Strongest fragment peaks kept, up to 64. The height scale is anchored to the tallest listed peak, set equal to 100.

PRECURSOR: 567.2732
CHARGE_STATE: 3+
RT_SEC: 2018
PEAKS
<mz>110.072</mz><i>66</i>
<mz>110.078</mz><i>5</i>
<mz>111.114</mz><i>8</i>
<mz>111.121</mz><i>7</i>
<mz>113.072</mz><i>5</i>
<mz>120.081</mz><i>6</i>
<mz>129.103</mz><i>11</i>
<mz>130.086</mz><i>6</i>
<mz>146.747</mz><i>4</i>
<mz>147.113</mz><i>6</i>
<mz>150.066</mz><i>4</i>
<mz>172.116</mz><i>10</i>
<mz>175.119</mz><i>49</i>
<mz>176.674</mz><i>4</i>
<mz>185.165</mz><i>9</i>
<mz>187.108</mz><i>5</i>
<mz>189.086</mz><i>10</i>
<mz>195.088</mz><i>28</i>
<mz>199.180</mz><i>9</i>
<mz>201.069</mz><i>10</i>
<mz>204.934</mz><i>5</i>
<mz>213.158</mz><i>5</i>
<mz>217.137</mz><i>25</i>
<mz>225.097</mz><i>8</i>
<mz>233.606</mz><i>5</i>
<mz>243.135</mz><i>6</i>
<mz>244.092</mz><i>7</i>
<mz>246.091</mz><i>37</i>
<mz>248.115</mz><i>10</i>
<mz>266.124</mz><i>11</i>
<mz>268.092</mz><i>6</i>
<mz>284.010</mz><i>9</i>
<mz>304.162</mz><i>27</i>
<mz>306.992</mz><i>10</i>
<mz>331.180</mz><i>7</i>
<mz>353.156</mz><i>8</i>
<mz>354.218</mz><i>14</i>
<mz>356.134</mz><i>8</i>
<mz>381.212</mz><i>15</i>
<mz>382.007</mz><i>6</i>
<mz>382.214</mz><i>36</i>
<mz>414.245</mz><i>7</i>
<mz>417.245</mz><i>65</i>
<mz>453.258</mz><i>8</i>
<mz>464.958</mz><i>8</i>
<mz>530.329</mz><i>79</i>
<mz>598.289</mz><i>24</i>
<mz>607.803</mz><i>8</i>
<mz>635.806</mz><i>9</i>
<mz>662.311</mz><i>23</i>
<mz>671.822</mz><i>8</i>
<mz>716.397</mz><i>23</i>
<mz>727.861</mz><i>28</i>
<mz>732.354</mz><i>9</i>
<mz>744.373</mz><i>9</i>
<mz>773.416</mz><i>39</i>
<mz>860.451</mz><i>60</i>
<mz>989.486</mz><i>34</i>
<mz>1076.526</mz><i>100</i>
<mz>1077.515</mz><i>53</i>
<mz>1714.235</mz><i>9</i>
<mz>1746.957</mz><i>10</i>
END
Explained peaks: y1 (175.12), y2 (304.16), y3 (417.25), y4 (530.33), y6 (716.40), y7 (773.42), y8 (860.45), y9 (989.49), y10 (1076.53), y12^2+ (635.81), y14^2+ (727.86), b3 (246.09), y11-H2O^2+ (598.29), y13-H2O^2+ (662.31), int. GH (195.09), int. HS (225.10), int. EL (243.14), int. GGE (244.09), int. AGH (266.12), int. AGHS (353.16), immonium H (110.07)
Match: GGMLAGHSESGGELIER [almost certain, 99%]
PTMs: none; Formula: C69H114N22O26S; Share of listed intensity explained: 64%; Precursor neutral mass: 1698.798 Da; Stretches of unproven order: G1-M3, L4-A5, G6-H7, G12-E13

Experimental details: Species of origin: Homo sapiens. Fragmentation = HCD.